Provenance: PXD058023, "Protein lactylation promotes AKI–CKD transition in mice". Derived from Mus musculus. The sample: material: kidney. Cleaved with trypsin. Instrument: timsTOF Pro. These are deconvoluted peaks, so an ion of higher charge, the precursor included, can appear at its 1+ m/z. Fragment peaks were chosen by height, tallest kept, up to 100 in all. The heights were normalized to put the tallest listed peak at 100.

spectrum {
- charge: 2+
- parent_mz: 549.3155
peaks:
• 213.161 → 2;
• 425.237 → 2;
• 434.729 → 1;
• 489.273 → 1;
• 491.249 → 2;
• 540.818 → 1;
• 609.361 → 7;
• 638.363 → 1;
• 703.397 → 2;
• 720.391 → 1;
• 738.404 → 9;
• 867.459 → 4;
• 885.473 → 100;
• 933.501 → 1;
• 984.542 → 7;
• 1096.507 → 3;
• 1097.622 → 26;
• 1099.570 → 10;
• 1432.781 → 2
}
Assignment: LVFEK[hydroxyisobutyryl]FTK
Estimated confidence: 0.90
Modifications: hydroxyisobutyrylation on K5; Precursor error: -0.4 ppm; Matched intensity: 89%; Bonds covered: 5 of 7; Species: Mus musculus; Order taken from the database: F6-K8
Peaks accounted for: 213.161: b2 | 434.729: y6-NH3²⁺ | 489.273: b4 | 491.249: internal FEK[hydroxyisobutyryl] | 609.361: y4 | 703.397: b5 | 720.391: y5-H2O | 738.404: y5 | 867.459: y6-H2O | 885.473: y6 | 933.501: b7-H2O | 984.542: y7 | 1097.622: p